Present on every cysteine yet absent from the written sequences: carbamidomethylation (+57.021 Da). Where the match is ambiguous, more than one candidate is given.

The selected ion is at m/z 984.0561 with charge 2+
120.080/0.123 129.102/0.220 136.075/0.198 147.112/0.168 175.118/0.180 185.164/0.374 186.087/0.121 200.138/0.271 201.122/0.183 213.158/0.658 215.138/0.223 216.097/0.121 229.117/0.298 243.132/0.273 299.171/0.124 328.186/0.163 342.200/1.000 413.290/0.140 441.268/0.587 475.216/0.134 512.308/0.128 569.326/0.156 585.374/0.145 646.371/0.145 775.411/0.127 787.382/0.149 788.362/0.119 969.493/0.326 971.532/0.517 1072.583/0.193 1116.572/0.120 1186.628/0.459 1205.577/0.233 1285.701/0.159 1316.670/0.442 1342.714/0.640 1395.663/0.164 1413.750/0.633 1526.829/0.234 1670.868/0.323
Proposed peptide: LVEVIAGVNTPVETVDAIK
Confidence: 99%
PTMs: none
Monoisotopic mass: 1966.0987 Da
Precursor mass error: -0.5 ppm
Intensity explained: 63%
Cleavages seen: 12 of 18
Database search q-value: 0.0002
Peak annotations: 342.200 = b_3 | 213.158 = b_2 | 1342.714 = y_13 | 1413.750 = y_14 | 441.268 = b_4 | 971.532 = y_9 | 1186.628 = y_11 | 185.164 = a_2 | 229.117 = VE internal | 1526.829 = y_15 | 129.102 = y_1-H2O | 1072.583 = y_10 | 201.122 = TV internal | 147.112 = y_1 | 328.186 = VEV internal | 1285.701 = y_12 | 646.371 = y_6 | 775.411 = y_7 | 216.097 = NT internal

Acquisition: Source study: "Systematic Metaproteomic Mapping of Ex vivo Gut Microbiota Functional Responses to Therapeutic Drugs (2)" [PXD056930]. Recorded for this sample: organism: human gut metagenome; material: feces (ex vivo cultured gut microbiota). Proteolysis: trypsin. These are HCD spectra acquired on Orbitrap Exploris 480.